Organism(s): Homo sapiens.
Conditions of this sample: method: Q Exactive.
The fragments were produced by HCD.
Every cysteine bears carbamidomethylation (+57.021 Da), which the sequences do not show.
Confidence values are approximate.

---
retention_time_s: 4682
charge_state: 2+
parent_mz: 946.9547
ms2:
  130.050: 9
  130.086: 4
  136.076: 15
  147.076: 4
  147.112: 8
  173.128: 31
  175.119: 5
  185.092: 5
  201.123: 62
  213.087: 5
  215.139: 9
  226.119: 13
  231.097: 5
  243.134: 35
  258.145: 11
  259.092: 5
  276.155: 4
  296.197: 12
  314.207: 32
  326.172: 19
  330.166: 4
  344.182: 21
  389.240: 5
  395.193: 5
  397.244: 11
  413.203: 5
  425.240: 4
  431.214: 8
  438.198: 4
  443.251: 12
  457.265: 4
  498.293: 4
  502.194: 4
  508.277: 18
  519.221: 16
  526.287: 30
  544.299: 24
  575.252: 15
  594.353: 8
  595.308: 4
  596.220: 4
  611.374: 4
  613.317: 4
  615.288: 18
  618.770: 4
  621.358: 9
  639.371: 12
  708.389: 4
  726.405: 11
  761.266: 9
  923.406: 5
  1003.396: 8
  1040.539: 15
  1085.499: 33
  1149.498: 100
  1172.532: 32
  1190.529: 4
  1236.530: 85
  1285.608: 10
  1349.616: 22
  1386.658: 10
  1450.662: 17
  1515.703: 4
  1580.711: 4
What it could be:
1. SLLETLSPEEM(ox)EELEK, firm, 99%
Monoisotopic mass: 1891.8972 Da
Share of listed intensity explained: 78%
Cleavages seen: 10 of 15
Stretches of unproven order: S1-L2, P8-E9, E10-E13
What each peak is: y9 = 1149.498; y10 = 1236.530; b2 = 201.123; int. LE = 243.134; y9-CH4SO = 1085.499; b3 = 314.207; y10-CH4SO = 1172.532; a2 = 173.128; b5-H2O = 526.287; b5 = 544.299; y11 = 1349.616; int. LET = 344.182; int. LET-H2O = 326.172; y12 = 1450.662; y9++ = 575.252; b6-H2O = 639.371; b4 = 443.251; b3-H2O = 296.197; y2-H2O = 258.145; b7-H2O = 726.405; y12-CH4SO = 1386.658; y11-CH4SO = 1285.608; int. TL = 215.139; int. PEEM(ox)EE = 761.266; int. ETLS = 431.214; y1 = 147.112; int. SP = 185.092; int. ET-H2O = 213.087; y7 = 923.406; y3 = 389.240; int. ET = 231.097; int. EE = 259.092; y2 = 276.155; y1-NH3 = 130.086; y13-CH4SO = 1515.703; int. LLET = 457.265; y10++ = 618.770; b4-H2O = 425.240